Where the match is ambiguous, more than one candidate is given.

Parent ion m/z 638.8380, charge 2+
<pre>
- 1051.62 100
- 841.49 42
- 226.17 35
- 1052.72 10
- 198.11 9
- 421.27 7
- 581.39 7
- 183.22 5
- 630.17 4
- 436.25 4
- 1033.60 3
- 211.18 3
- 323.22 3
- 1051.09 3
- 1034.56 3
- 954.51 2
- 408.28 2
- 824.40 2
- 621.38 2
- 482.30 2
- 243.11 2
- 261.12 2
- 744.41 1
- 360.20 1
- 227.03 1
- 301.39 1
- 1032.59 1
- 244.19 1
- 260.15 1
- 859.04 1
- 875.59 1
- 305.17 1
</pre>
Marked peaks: y4 = 482.30 | y5 = 581.39 | y7 = 841.49 | y7++ = 421.27 | y8 = 954.51 | y9 = 1051.62 | b2 = 226.17 | b3 = 323.22 | b4 = 436.25 | y7-NH3 = 824.40 | y9-H2O = 1033.60 | b3-H2O = 305.17 | a2 = 198.11 | a4 = 408.28 | y9 M+1 = 1052.72
Match: PQPIPYVYGSR
Reliability: almost certain
PTMs: none; Formula: C60H89N15O16; Theoretical neutral mass: 1275.6612 Da; Error: +0.2 ppm; Explained intensity: 87%; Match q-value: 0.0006; Source protein: Glucose-6-phosphate 1-dehydrogenase X (G6pdx, Q00612); Protein positions: 477-487; Order not shown by the fragments: P1-Q2, P5-Y6, Y8-R11

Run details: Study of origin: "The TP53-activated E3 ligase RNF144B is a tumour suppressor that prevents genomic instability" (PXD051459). Organism(s): Mus musculus. The sample: material: oncogene-expressing (E1A, HRas G12V) mouse embryonic fibroblasts; genotype: control shRNA (Renilla); medium: DMEM with 10% FBS. Protein digestion was performed with trypsin. Instrument: Orbitrap Eclipse; fragmentation: HCD. Fragment m/z values are accurate only to about 0.5.